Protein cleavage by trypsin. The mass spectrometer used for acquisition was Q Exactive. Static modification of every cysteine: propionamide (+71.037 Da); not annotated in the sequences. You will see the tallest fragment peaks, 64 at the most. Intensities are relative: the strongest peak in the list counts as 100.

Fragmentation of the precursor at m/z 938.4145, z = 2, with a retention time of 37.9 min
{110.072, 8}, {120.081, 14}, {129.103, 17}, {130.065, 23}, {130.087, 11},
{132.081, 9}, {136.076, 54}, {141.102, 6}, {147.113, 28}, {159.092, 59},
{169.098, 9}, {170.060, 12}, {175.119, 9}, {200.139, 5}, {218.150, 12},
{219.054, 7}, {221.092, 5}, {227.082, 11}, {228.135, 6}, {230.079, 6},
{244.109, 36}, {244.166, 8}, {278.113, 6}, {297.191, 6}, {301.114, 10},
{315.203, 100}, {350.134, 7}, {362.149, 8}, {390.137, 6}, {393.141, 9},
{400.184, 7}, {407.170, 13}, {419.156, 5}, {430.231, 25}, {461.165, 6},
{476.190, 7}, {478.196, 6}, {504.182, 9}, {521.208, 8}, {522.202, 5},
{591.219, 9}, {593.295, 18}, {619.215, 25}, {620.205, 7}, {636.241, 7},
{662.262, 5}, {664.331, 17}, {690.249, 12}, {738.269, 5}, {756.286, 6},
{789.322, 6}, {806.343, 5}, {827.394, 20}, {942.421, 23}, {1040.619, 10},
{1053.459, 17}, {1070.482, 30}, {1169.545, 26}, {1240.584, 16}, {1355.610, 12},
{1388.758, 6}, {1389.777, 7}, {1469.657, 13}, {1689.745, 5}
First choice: WGYNDAVQDYAYDPAK
Confidence in the match: 0.99
Chemical formula: C86H114N20O28; Monoisotopic mass: 1874.8111 Da; Error: +1.8 ppm; Matched intensity: 79%; Neutral mass: 1874.814 Da; Residues the ladder does not order: none
Annotated peaks: 315.20 y3, 159.09 immonium W, 136.08 immonium Y, 244.11 b2, 1070.48 y9, 147.11 y1, 1169.55 y10, 619.22 b5-NH3, 430.23 y4, 942.42 y8, 827.39 y7, 593.30 y5, 664.33 y6, 129.10 y1-H2O, 1053.46 y9-NH3, 1240.58 y11, 1469.66 y13, 407.17 b3, 690.25 b6-NH3, 1355.61 y12, 218.15 y2, 130.09 y1-NH3, 301.11 int(NDA), 169.10 int(PA), 504.18 b4-NH3, 393.14 int(YND), 521.21 b4, 636.24 b5, 350.13 int(DYA), 400.18 int(NDAV), 230.08 int(ND), 278.11 int(YN), 228.14 int(VQ), 789.32 b7-NH3, 141.10 int(PA-CO), 297.19 y3-H2O, 478.20 int(QDYA), 806.34 b7, 221.09 int(GY), 1689.75 y15, 200.14 y2-H2O